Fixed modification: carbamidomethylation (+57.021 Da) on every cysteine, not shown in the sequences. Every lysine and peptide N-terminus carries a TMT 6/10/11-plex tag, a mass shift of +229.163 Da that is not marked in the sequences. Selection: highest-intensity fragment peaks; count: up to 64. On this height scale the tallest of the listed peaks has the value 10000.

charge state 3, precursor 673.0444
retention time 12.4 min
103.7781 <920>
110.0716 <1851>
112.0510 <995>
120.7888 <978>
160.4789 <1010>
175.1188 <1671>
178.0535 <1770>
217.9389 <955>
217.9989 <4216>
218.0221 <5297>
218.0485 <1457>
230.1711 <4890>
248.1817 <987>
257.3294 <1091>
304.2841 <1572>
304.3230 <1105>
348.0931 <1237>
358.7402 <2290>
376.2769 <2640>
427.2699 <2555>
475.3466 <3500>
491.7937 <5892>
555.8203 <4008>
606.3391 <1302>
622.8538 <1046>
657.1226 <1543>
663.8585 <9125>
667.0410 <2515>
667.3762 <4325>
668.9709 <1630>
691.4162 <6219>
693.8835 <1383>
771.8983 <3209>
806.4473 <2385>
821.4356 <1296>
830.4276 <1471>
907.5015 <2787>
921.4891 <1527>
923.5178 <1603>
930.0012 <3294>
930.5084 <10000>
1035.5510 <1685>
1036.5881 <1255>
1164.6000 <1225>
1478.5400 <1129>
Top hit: KEHEQTDSEVK
Posterior probability: 99%
Elemental formula: C78[13C]12H148N19[15N]3O29
Monoisotopic mass: 2016.1096 Da
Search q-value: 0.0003
Neutral mass: 2016.111 Da
Annotated peaks:
103.7781 <920> (none)
110.0716 <1851> (H immonium)
112.0510 <995> (none)
120.7888 <978> (none)
160.4789 <1010> (none)
175.1188 <1671> (none)
178.0535 <1770> (none)
217.9389 <955> (none)
217.9989 <4216> (none)
218.0221 <5297> (none)
218.0485 <1457> (none)
230.1711 <4890> (whole tag)
248.1817 <987> (none)
257.3294 <1091> (none)
304.2841 <1572> (none)
304.3230 <1105> (none)
348.0931 <1237> (none)
358.7402 <2290> (b2^2)
376.2769 <2640> (y1)
427.2699 <2555> (b3^2)
475.3466 <3500> (y2)
491.7937 <5892> (b4^2)
555.8203 <4008> (b5^2)
606.3391 <1302> (b6^2)
622.8538 <1046> (none)
657.1226 <1543> (none)
663.8585 <9125> (b7^2)
667.0410 <2515> (p-H2O^3)
667.3762 <4325> (p-NH3^3)
668.9709 <1630> (none)
691.4162 <6219> (y4)
693.8835 <1383> (none)
771.8983 <3209> (b9^2)
806.4473 <2385> (y5)
821.4356 <1296> (b10^2)
830.4276 <1471> (none)
907.5015 <2787> (y6)
921.4891 <1527> (none)
923.5178 <1603> (none)
930.0012 <3294> (none)
930.5084 <10000> (none)
1035.5510 <1685> (y7)
1036.5881 <1255> (none)
1164.6000 <1225> (y8)
1478.5400 <1129> (none)

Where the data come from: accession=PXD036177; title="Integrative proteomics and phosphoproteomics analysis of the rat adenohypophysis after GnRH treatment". Taxonomy: Rattus norvegicus. Sample conditions: material: adenohypophysis; multiplexed conditions: negative control and GnRH (gonadorelin) treated. For digestion, trypsin was used. Spectra were recorded on Q Exactive HF using HCD fragmentation.